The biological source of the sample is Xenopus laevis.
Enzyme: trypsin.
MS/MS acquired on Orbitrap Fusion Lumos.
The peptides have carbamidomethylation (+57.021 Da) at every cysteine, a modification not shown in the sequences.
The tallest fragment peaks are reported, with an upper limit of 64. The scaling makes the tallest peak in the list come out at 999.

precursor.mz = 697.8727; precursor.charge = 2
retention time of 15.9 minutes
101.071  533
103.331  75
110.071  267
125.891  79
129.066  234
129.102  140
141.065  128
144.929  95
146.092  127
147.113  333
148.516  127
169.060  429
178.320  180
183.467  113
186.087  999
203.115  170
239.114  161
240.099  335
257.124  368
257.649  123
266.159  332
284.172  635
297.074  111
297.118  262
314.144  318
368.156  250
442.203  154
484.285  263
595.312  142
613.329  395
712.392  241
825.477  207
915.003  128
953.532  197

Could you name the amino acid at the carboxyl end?
Lysine (K)

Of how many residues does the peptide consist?
12 residues in total.

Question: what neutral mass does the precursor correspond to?
Evaluating 2 × (m/z − 1.00728) gives 1393.731 Da.

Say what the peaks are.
[(147.11, "y1 +K"), (284.17, "y2 +H"), (484.29, "y4 +SL"), (613.33, "y5 +E"), (712.39, "y6 +V"), (825.48, "y7 +L"), (953.53, "y8 +Q"), (186.09, "b2 +GQ"), (314.14, "b3 +Q"), (442.20, "b4 +Q"), (129.10, "y1-H2O"), (266.16, "y2-H2O"), (595.31, "y5-H2O"), (169.06, "b2-NH3"), (297.12, "b3-NH3"), (257.12, "QQ internal"), (101.07, "Imm-Q"), (110.07, "Imm-H")]

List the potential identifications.
GQQQQLVESLHK
Probability correct: 0.99
Next best: none close

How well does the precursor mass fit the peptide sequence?
We calculate m/z 697.8730, so the error is -0.4 ppm.

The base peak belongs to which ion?
The ion b2 accounts for m/z 186.087: the first 2 residues (GQ), charge 1+.

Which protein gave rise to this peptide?
54 kDa nucleoporin (nup54.S, A0A8J1LKZ2), residues 286 to 297; it is shared, with other genes numbering 1.